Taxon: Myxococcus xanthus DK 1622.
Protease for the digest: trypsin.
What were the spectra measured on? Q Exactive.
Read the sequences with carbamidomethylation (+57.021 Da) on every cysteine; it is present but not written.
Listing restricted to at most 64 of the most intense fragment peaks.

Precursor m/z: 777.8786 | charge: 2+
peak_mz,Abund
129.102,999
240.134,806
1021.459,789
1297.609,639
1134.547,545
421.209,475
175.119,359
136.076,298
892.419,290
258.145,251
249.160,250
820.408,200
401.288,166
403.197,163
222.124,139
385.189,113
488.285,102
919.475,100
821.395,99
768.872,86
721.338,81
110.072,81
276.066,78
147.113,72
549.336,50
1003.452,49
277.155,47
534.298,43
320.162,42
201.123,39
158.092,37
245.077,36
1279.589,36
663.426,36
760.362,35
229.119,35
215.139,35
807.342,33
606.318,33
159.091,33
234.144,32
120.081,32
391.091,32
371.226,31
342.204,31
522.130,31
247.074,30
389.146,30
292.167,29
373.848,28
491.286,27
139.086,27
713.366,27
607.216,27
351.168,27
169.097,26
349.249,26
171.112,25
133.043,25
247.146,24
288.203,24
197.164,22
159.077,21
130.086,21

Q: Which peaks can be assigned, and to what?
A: {"y1": 175.12, "y2": 288.20, "y3": 401.29, "y7": 892.42, "y8": 1021.46, "y9": 1134.55, "y10": 1297.61, "b2": 258.15, "b3": 421.21, "b4": 534.30, "y1-NH3": 158.09, "y8-H2O": 1003.45, "y10-H2O": 1279.59, "b2-H2O": 240.13, "b3-H2O": 403.20, "precursor-H2O++": 768.87, "int DL-CO": 201.12, "int DL": 229.12, "int ED": 245.08, "int YI-CO": 249.16, "int CD": 276.07, "int YI": 277.16, "int KY": 292.17, "int DLI": 342.20, "int CDL": 389.15, "Imm-C(cam)": 133.04, "Imm-Y": 136.08}

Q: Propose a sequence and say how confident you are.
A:
* EKYIEDTCDLIR [0.99]